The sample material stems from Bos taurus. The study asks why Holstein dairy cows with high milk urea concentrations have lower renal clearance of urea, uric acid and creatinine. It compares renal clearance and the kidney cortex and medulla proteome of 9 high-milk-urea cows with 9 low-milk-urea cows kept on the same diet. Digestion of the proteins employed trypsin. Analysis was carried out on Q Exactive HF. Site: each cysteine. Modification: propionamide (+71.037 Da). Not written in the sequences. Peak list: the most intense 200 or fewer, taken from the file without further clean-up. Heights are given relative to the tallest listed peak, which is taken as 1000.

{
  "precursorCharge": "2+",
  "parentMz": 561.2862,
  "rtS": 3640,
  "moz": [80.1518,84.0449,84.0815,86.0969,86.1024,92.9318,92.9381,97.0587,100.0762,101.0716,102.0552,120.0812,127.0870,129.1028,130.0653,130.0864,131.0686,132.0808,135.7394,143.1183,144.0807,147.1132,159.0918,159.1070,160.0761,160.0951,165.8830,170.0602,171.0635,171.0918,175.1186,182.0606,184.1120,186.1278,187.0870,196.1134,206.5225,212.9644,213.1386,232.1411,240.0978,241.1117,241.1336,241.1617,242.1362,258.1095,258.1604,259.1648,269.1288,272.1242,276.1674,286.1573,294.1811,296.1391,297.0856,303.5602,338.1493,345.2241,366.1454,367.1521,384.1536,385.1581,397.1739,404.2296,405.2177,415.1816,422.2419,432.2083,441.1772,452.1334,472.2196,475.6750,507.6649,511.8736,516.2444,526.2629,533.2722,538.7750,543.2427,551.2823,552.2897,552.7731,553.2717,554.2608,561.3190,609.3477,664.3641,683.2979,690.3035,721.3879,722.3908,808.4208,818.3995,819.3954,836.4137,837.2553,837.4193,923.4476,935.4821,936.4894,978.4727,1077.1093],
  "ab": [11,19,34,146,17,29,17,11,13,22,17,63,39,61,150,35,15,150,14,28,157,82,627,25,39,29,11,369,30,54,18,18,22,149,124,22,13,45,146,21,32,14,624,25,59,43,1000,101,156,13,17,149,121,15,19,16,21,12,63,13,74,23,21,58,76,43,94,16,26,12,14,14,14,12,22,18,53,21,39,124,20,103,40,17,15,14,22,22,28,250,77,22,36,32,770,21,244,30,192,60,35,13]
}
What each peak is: 147.1132 is y(1), 294.1811 is y(2), 422.2419 is y(3), 551.2823 is y(4), 664.3641 is y(5), 721.3879 is y(6), 836.4137 is y(7), 935.4821 is y(8), 286.1573 is b(2), 129.1028 is y(1)-18, 130.0864 is y(1)-17, 404.2296 is y(3)-18, 405.2177 is y(3)-17, 533.2722 is y(4)-18, 818.3995 is y(7)-18, 258.1604 is a(2), 552.7731 is precursor-17^2, 240.0978 is internal-EQ-18, 258.1095 is internal-EQ, 272.1242 is internal-VDG, 415.1816 is internal-DGIE, 84.0449 is immonium E-18, 84.0815 is immonium K-17, 86.0969 is immonium L/I, 101.0716 is immonium Q, 102.0552 is immonium E, 120.0812 is immonium F, 159.0918 is immonium W, 160.0951 is immonium W iso1, 259.1648 is a(2) iso1, 552.2897 is y(4) iso1, 553.2717 is precursor-17^2 iso1, 722.3908 is y(6) iso1, 819.3954 is y(7)-18 iso1, 837.4193 is y(7) iso1, 936.4894 is y(8) iso1
Match: WVDGIEQFK
Certainty: high
PTMs: none
Formula: C53H76N12O15
Calculated mass: 1120.5553 Da
Precursor error: +2.3 ppm
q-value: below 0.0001
Protein match: Biphenyl hydrolase like (BPHL, F1MFG7)
Protein's organism: Bos taurus
Precursor neutral mass: 1120.558 Da
Residues the ladder does not order: none